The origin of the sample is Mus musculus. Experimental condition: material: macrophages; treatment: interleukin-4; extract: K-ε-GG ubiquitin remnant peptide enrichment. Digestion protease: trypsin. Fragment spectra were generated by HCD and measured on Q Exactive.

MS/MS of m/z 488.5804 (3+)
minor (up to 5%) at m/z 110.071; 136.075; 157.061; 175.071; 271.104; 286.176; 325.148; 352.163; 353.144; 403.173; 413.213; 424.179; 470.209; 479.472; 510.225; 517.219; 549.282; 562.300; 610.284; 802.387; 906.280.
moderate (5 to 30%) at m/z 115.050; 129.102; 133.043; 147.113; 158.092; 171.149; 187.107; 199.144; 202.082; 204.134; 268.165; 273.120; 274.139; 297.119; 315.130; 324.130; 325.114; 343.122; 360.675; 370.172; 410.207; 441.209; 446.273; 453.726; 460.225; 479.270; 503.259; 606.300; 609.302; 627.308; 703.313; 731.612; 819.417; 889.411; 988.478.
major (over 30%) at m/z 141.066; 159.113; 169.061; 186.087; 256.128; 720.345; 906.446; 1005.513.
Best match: ANSSVVSVNC[+57.0215]K[+114.0429]GK (0.99)
Elemental formula: C58H102N20O22S | Precursor error: -0.3 ppm | Matched intensity: 75% | Bond coverage: 10 of 12 | Taxon: Mus musculus
Ion assignments: y(1) at 147.113 | y(2) at 204.134 | y(3) at 446.273 | y(4) at 606.300 | y(5) at 720.345 | y(5)++ at 360.675 | y(6) at 819.417 | y(6)++ at 410.207 | y(7) at 906.446 | y(7)++ at 453.726 | y(8) at 1005.513 | y(8)++ at 503.259 | b(2) at 186.087 | b(3) at 273.120 | y(1)-H2O at 129.102 | y(2)-NH3 at 187.107 | y(5)-NH3 at 703.313 | y(5)-NH3++ at 352.163 | y(6)-NH3 at 802.387 | y(7)-NH3 at 889.411 | y(8)-NH3 at 988.478 | b(2)-NH3 at 169.061 | b(4)-NH3 at 343.122 | b(5)-H2O at 441.209 | b(7)-H2O at 627.308 | a(2) at 158.092 | internal SS-H2O at 157.061 | internal VV-CO at 171.149 | internal SS at 175.071 | internal VV at 199.144 | internal NS at 202.082 | internal SSV-H2O at 256.128 | internal SVV-H2O at 268.165 | internal SSV at 274.139 | internal SVV at 286.176 | internal C[+57.0215]K[+114.0429] at 403.173 | internal NC[+57.0215]K[+114.0429] at 517.219 | immonium C(cam) at 133.043